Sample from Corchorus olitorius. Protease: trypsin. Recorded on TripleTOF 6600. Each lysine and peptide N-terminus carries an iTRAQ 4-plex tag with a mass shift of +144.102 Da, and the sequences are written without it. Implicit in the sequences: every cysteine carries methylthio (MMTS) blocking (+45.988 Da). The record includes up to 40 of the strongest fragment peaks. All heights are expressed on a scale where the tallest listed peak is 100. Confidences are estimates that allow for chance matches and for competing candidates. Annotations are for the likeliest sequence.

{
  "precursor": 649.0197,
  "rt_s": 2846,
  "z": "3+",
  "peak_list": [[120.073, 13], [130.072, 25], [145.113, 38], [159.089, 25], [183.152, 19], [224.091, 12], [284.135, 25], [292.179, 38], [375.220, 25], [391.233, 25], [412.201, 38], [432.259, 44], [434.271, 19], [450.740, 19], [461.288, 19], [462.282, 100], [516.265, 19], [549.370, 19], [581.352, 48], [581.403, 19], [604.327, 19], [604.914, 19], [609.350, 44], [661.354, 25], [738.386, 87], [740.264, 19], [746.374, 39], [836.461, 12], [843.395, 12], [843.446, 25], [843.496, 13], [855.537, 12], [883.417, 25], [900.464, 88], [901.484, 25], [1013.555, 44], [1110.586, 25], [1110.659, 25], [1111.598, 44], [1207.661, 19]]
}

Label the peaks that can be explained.
462.282  b3+
900.464  y8+
738.386  b5+
581.352  a4+
432.259  y4+
609.350  b4+
1013.555  y9+
292.179  b1+
843.446  y7+
159.089  W immonium
1110.586  y10+
450.740  y8++
604.327  y11++
1207.661  y11+

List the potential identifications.
FVAFEPPLGPWQSAVR - 99%

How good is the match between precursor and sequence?
With a calculated m/z of 649.0199, the error comes to -0.4 ppm.